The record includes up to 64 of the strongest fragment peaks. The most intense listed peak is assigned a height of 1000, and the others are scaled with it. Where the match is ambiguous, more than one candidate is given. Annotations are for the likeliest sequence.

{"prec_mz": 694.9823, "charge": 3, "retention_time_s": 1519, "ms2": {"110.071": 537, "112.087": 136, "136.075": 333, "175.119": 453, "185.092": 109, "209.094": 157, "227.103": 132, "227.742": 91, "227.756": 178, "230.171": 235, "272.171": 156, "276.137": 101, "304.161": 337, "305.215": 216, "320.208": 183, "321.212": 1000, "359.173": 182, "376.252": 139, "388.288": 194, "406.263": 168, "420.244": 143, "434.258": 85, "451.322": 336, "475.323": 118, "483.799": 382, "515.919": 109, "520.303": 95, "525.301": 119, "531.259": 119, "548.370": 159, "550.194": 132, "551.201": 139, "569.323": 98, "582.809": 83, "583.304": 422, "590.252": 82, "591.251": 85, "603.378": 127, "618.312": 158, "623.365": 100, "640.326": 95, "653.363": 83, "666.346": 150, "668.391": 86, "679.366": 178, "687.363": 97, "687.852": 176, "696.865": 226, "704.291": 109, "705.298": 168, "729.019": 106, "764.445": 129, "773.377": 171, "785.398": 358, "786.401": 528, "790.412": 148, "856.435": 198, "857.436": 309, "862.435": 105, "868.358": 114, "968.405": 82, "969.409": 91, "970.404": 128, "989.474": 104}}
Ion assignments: y1 +R at 175.119, y2 +E at 304.161, y5 +GND at 590.252, y6 +N at 704.291, y8 +TY at 968.405, b1 +(tmtpro)-T at 406.263, b2 +Y at 569.323, b4 +TD at 785.398, b5 +A at 856.435, R-NH3 immonium at 112.087, Y immonium at 136.075, cleaved tag at 305.215, y8 M+1 at 969.409
Likeliest peptide: (tmtpro)-TYTDAMQTYNGNDER (confidence 99%)
Chemical formula: C80[13C]7H132N22[15N]2O33S
Calculated mass: 2081.9285 Da
Bond coverage: 9 of 14
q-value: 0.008
Protein match: Tetraspanin-7 (TSPAN7, P41732)
Protein positions: 123-137
Species: Homo sapiens
Residues whose order the peaks leave open: T3-D4, M6-Q7, T8-Y9, G11-D13

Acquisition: Sample source (organism): Homo sapiens. Experimental condition: material: cells. Digestion enzyme: trypsin. The method of fragmentation was HCD.